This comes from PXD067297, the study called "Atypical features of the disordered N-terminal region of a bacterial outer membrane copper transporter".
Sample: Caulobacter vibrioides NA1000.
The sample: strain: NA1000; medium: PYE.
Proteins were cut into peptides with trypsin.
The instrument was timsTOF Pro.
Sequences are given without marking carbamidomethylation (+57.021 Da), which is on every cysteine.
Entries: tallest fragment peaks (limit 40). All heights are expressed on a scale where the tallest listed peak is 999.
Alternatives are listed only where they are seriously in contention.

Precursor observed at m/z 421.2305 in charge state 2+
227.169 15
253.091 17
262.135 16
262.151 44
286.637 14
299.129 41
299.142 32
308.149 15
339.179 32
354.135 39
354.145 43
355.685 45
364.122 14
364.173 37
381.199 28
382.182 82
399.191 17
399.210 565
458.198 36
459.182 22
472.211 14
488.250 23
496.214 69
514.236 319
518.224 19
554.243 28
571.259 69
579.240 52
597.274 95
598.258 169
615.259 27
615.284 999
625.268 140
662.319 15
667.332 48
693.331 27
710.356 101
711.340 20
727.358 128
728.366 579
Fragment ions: y5 at 615.284 | y6 at 728.366 | y3 at 399.210 | y4 at 514.236 | y5-NH3 at 598.258 | y6-H2O at 710.356 | y5-H2O at 597.274 | y3-NH3 at 382.182 | b6 at 667.332 | y6-H2O^2 at 355.685 | y2 at 262.151 | y5-H2O^2 at 299.142 | y3-H2O at 381.199 | y6-NH3 at 711.340 | internal-DH at 253.091 | y5^2 at 308.149
Best hit: LLTDHSR
Probability: 0.99
Modified residues: none
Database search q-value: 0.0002
Taxon: Caulobacter vibrioides
Residues whose order the peaks leave open: none